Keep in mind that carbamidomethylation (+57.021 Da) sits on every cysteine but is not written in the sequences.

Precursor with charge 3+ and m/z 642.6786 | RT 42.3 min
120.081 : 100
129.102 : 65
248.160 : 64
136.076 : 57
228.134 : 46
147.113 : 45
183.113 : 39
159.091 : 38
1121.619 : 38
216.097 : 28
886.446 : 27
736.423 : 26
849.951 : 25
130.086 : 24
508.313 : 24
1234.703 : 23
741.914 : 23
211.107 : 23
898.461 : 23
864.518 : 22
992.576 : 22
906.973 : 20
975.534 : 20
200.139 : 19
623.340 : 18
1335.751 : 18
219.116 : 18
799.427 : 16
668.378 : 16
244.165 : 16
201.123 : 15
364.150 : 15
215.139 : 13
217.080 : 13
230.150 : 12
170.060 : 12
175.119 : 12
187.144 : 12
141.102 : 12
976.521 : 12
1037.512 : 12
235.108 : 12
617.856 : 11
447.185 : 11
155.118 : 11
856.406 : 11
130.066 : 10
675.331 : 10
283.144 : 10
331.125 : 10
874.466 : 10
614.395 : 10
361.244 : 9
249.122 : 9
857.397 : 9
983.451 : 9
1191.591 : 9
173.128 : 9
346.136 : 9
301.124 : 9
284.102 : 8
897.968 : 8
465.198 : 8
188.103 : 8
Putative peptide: INTDFTLEQKLDFITK
Reliability: 99%
Molecular formula: C88H140N20O28
Precursor mass error: -0.3 ppm
Intensity explained: 66%
Backbone bonds with an ion: 15 of 15
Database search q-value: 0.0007
Neutral mass: 1925.014 Da
Residues whose order the peaks leave open: none
Labelled peaks:
ion	m/z
y1 +K	147.113
y2 +T	248.160
y3 +I	361.244
y4 +F	508.313
y5 +D	623.340
y6 +L	736.423
y7 +K	864.518
y8 +Q	992.576
y9 +E	1121.619
y10 +L	1234.703
y10^2+	617.856
y11 +T	1335.751
y11^2+	668.378
y12^2+ +F	741.914
y13^2+ +D	799.427
y14^2+ +T	849.951
y15^2+ +N	906.973
b2 +IN	228.134
y1-H2O	129.102
y1-NH3	130.086
y2-H2O	230.150
y15-H2O^2+	897.968
y15-NH3^2+	898.461
b2-NH3	211.107
a2	200.139
int(TL-CO)	187.144
int(NT-CO)	188.103
int(TL)	215.139
int(NT)	216.097
int(TD)	217.080
int(FT)	249.122
int(NTD)	331.125
int(TDF)	364.150
int(TDFT)	465.198
immonium F	120.081

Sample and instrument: The protease here was trypsin. Acquisition details: instrument Q Exactive HF, fragmentation HCD.